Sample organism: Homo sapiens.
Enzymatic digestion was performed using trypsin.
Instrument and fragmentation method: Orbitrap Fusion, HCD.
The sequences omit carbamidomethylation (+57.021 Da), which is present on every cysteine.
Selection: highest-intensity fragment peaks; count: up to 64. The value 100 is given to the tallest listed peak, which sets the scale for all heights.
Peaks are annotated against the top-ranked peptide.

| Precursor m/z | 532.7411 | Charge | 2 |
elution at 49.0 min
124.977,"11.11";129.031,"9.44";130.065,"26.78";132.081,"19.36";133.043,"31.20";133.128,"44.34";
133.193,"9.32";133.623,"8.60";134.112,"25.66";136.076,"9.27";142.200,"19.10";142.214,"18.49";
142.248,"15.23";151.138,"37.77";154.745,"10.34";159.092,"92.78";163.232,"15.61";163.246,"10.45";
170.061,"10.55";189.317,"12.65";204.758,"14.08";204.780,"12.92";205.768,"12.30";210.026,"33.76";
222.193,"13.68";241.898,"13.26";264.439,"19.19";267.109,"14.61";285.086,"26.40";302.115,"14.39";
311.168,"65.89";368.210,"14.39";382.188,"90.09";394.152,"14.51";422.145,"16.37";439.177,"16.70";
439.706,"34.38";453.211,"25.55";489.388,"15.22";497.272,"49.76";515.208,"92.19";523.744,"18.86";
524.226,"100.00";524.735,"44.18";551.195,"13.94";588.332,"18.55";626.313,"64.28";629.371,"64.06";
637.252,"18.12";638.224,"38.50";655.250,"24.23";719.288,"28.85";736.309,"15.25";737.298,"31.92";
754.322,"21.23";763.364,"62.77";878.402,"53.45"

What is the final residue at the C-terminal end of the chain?
K = lysine.

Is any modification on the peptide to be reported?
Yes. To report: a SILAC label on K8.

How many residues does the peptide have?
8 residues long.

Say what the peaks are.
y1 +K[+4.0251] at 151.138; y2 +C at 311.168; y4 +SV at 497.272; y5 +E at 626.313; y6 +H at 763.364; y6^2 at 382.188; y7 +D at 878.402; y7^2 at 439.706; b2 +WD at 302.115; b3 +H at 439.177; b5 +ES at 655.250; b6 +V at 754.322; y1-H2O at 133.128; y1-NH3 at 134.112; b6-H2O at 736.309; parent-H2O^2 at 523.744; parent-NH3^2 at 524.226; int HE at 267.109; int HESV at 453.211; imm(C(cam)) at 133.043; imm(W) at 159.092

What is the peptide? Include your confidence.
- WDHESVCK[+4.0251] (confidence 99%)

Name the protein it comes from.
Luc7-like protein 3 (LUC7L3, O95232), residues 29 to 36.

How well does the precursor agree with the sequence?
-1.7 ppm, based on a calculated m/z of 532.7420.